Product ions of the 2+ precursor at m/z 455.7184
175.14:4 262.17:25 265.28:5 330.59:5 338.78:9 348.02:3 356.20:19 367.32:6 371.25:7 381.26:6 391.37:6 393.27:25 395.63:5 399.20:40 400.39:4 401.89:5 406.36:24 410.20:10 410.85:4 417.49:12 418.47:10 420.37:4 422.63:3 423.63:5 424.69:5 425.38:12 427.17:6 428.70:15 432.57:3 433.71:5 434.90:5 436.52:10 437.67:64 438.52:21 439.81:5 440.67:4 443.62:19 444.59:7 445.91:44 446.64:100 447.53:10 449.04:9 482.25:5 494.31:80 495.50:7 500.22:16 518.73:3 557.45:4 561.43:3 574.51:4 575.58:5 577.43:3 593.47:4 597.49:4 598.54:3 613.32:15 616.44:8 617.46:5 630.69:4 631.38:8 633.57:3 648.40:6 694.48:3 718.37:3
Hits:
- ESTVTMSR: 99%
PTMs: none
Molecular formula: C35H63N11O15S
Calculated mass: 909.4226 Da
Mass error: -0.4 ppm
Bonds covered: 6 of 7
Measured neutral mass: 909.422 Da
What each peak is: y1 175.14 | y2 262.17 | y3 393.27 | b4-H2O 399.20 | b4-H2O isotope 400.39 | b4 417.49 | precursor-H2O(2+) 446.64 | y4 494.31 | y4 isotope 495.50 | b5-H2O 500.22 | y5 593.47 | b6-H2O 631.38 | y6 694.48 | b7-H2O 718.37

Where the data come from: Species in the dataset: Bathymodiolus thermophilus and Bathymodiolus azoricus. Sample conditions: material: gill tissue. Proteins were digested with trypsin. Fragment masses are of low resolution, good to about 0.5 m/z.